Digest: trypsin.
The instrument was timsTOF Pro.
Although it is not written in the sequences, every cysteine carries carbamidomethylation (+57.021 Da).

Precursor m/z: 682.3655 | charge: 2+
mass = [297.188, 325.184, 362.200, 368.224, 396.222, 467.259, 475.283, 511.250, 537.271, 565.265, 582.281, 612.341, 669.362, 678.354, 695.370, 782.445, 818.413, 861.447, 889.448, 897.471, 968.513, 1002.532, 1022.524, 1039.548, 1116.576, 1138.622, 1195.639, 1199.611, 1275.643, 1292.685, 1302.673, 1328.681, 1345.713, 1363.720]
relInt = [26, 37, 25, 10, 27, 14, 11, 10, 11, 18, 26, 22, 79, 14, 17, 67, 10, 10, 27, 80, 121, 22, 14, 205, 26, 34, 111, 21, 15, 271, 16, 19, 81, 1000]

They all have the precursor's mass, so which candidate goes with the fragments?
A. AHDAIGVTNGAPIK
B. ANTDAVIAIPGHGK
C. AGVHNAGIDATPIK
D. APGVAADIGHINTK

Choice D (APGVAADIGHINTK). For the b and y ions, the match counts are 2 for A, 1 for B, 1 for C and 19 for D.

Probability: 99%
Matched peaks: 297.188 [a4], 325.184 [b4], 362.200 [y3], 396.222 [b5], 467.259 [b6], 475.283 [y4], 511.250 [int(PGVAAD)], 582.281 [b7], 612.341 [y5], 669.362 [y6], 695.370 [b8], 782.445 [y7], 861.447 [a10], 889.448 [b10], 897.471 [y8], 968.513 [y9], 1002.532 [b11], 1022.524 [y10-NH3], 1039.548 [y10], 1116.576 [b12], 1138.622 [y11], 1195.639 [y12], 1199.611 [b13-H2O], 1275.643 [y13-NH3], 1292.685 [y13], 1363.720 [prec]